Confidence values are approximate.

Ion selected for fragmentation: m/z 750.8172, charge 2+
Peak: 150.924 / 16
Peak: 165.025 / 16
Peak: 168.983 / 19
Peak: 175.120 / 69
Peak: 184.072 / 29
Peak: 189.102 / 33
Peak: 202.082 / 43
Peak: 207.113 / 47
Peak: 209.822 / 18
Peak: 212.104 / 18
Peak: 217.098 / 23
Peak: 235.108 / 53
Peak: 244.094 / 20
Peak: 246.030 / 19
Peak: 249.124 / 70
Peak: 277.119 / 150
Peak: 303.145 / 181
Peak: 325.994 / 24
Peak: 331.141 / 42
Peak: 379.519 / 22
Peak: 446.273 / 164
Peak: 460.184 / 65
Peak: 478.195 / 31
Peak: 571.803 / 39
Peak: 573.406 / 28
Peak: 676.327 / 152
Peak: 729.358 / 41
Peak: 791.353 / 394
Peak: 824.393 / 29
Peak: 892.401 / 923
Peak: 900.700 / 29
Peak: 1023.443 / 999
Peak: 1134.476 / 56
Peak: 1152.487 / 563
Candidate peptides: {"GGSFEMTDDDSAIR": 0.99}
Modified residues: none | Precursor error: +0.0 ppm | Precursor neutral mass: 1499.620 Da | Order not shown by the fragments: G1-S3, S11-I13
Peaks accounted for:
m/z 175.120: y1
m/z 184.072: b3-H2O
m/z 202.082: b3
m/z 207.113: int(SF-CO)
m/z 217.098: int(SF-H2O)
m/z 235.108: int(SF)
m/z 249.124: int(FE-CO)
m/z 277.119: int(FE)
m/z 331.141: b4-H2O
m/z 446.273: y4
m/z 460.184: b5-H2O
m/z 478.195: b5
m/z 676.327: y6
m/z 791.353: y7
m/z 892.401: y8
m/z 1023.443: y9
m/z 1134.476: y10-H2O
m/z 1152.487: y10

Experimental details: Source species: Mus musculus. Recorded for this sample: material: RNA pull-down eluate from differentiated neuronal cell lysate; extract: desthiobiotinylated RNA affinity purification. The digest was prepared with trypsin. The measurements were made on Q Exactive HF. Fragments with a clear isotope pattern were recalculated as singly charged ions.